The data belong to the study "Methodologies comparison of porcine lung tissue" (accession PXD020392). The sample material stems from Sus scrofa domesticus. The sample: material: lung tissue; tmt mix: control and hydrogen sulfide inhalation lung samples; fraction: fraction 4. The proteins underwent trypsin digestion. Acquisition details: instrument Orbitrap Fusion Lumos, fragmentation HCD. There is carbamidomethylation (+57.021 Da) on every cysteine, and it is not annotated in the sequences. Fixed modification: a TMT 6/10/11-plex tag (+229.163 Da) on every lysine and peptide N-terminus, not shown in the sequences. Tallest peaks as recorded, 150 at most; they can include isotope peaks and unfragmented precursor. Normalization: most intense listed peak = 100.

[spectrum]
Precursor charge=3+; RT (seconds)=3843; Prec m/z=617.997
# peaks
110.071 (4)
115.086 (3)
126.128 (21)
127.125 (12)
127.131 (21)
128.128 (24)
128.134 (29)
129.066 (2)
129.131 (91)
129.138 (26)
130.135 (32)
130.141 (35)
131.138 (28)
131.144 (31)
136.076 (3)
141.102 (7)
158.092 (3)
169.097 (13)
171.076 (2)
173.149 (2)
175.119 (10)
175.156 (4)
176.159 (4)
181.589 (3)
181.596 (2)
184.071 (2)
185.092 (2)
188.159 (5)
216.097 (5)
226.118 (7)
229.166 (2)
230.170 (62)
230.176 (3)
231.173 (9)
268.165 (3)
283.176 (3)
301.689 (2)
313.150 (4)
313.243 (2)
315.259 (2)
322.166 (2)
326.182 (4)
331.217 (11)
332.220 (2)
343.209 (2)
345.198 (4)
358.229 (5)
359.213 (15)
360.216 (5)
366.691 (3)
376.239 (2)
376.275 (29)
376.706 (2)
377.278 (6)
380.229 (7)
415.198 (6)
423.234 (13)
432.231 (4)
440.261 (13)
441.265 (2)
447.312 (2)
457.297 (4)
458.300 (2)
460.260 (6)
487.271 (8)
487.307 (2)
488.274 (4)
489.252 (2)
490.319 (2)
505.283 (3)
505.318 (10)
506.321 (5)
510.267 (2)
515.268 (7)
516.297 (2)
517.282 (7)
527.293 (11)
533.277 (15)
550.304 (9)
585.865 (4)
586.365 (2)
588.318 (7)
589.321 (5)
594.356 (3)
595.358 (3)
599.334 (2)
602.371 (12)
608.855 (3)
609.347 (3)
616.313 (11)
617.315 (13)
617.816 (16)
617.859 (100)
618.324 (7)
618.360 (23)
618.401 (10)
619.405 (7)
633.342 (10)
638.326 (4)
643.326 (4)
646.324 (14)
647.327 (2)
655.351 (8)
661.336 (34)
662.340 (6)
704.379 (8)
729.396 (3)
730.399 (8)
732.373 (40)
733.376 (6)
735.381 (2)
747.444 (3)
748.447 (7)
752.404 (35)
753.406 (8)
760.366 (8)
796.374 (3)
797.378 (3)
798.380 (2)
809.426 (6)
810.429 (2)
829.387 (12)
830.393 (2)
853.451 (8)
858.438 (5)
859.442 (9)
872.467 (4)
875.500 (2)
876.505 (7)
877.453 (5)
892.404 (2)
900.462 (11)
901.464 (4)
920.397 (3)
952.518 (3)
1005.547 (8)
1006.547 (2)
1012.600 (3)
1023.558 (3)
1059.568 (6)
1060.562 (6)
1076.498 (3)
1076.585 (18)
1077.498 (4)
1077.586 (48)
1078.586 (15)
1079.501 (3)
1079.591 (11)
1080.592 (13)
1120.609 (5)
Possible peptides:
  DSTQAPAVTPQSPPAR | confident
Mods: only the fixed ones
Molecular formula: C76[13C]4H131N22[15N]O27
Calculated mass: 1850.9689 Da
Intensity explained: 51%
Bond coverage: 14 of 15
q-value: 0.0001
Observed mass: 1850.969 Da
Interpreted peaks: y1+ (175.12) | y3+ (343.21) | y4+ (440.26) | y5+ (527.29) | y6+ (655.35) | y7+ (752.40) | y7++ (376.71) | y8+ (853.45) | y9+ (952.52) | y10+ (1023.56) | y11+ (1120.61) | b1+ (345.20) | b2+ (432.23) | b3+ (533.28) | b4+ (661.34) | b5+ (732.37) | b7+ (900.46) | y1-NH3+ (158.09) | y3-NH3+ (326.18) | y4-NH3+ (423.23) | y5-NH3+ (510.27) | y6-NH3+ (638.33) | y7-NH3+ (735.38) | y10-H2O+ (1005.55) | b3-H2O+ (515.27) | b4-H2O+ (643.33) | a3+ (505.28) | a4+ (633.34) | a5+ (704.38) | a7+ (872.47) | internal-PAV (268.17) | internal-PQS (313.15) | tag ion (230.17) | tag reporter (126.13) | tag reporter (127.13) | tag reporter (127.13) | tag reporter (128.13) | tag reporter (128.13) | tag reporter (129.13) | tag reporter (129.14) | tag reporter (130.14) | tag reporter (130.14) | tag reporter (131.14) | tag reporter (131.14) | tag ion isotope (231.17) | y4+ isotope (441.27) | b4+ isotope (662.34) | b5+ isotope (733.38) | y7+ isotope (753.41) | b7+ isotope (901.46) | y10-H2O+ isotope (1006.55)